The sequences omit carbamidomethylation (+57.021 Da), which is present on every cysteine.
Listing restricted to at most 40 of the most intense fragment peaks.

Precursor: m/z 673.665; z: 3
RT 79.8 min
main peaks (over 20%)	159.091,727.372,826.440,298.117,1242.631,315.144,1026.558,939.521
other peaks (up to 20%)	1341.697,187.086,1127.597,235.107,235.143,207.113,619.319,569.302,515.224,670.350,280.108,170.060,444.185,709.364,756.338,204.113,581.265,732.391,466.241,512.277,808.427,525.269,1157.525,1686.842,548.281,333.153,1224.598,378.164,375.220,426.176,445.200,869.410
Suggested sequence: [+42.0106]-SWQAYVDTSLVGTGHLDK (99%)
Modified residues: acetylation on the N-terminus
Chemical formula: C90H135N23O30
Intensity explained: 79%
Source protein: Profilin (SMACR_00958, A0A8S8ZRR2)
Observed mass: 2017.973 Da
Order not shown by the fragments: S1-Q3, L16-K18
Matched peaks:
ion	m/z
y3	375.22
y4	512.28
y5	569.30
y6	670.35
y7	727.37
y8	826.44
y9	939.52
y10	1026.56
y11	1127.60
y12	1242.63
y13	1341.70
b3	444.19
b4	515.22
y7-H2O	709.36
y8-H2O	808.43
y16-NH3	1686.84
b2-H2O	298.12
b3-H2O	426.18
internal-AY-CO	207.11
internal-AY	235.11
internal-WQ	315.14
internal-YVD	378.16
Imm-W	159.09

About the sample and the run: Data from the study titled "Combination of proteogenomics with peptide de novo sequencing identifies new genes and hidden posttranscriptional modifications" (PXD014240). Taxon: Sordaria macrospora. Recorded for this sample: strain: R19027 (wild type); genotype: wild type; genome: PRJNA391581; material: mycelium; time: 7 days; medium: BMM liquid medium; method: trypsin digestion, pH 8. enzyme=trypsin.